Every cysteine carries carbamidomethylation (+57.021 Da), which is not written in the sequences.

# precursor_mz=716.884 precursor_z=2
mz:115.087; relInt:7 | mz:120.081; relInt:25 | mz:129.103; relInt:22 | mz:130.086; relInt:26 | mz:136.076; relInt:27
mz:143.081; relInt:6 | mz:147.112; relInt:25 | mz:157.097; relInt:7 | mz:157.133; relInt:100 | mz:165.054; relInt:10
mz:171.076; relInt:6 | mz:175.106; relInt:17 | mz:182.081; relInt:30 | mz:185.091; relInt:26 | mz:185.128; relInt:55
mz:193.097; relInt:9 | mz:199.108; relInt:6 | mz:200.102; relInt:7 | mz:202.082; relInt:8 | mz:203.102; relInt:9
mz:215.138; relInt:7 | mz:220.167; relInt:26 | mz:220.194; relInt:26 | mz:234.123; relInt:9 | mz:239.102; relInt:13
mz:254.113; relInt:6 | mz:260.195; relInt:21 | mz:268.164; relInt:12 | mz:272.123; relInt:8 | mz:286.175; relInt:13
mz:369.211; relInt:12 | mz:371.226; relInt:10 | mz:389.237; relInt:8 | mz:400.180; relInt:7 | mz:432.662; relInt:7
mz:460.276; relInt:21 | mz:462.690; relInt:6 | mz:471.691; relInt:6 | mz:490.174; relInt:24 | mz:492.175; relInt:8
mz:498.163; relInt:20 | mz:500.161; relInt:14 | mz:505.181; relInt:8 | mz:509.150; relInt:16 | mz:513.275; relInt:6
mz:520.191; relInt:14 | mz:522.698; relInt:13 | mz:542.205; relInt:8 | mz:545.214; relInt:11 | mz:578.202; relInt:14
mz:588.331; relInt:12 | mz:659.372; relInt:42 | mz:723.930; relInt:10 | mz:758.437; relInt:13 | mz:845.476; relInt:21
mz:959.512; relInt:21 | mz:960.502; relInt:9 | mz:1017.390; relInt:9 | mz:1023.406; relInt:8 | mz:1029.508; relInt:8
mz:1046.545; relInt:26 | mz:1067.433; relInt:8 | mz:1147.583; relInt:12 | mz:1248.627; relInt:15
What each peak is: 129.103 y1-H2O, 130.086 y1-NH3, 147.112 y1, 157.133 a2, 175.106 internal TT-CO, 185.091 internal TT-H2O, 185.128 b2, 200.102 internal AQ, 202.082 internal SN, 203.102 internal TT, 215.138 internal IT, 260.195 y2, 268.164 b3-H2O, 286.175 b3, 369.211 b4-H2O, 371.226 y3-H2O, 389.237 y3, 400.180 internal AQAE, 460.276 y4, 588.331 y5, 659.372 y6, 758.437 y7, 845.476 y8, 959.512 y9, 1029.508 y10-NH3, 1046.545 y10, 1147.583 y11, 1248.627 y12
First choice: AITTSNSVAQAELK
ID confidence: secure, 99%
Formula: C60H105N17O23
Matched intensity: 57%
Backbone bonds with an ion: 12 of 13
Protein: Large ribosomal subunit protein bL17m (MRPL8, P22353)
Residues: 57-70
Observed mass: 1431.753 Da
Residues whose order the peaks leave open: A1-I2

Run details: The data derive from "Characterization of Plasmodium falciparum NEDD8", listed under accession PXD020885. The sample was obtained from Saccharomyces cerevisiae. Protease: trypsin. The spectra come from Q Exactive HF, and fragmentation was by HCD.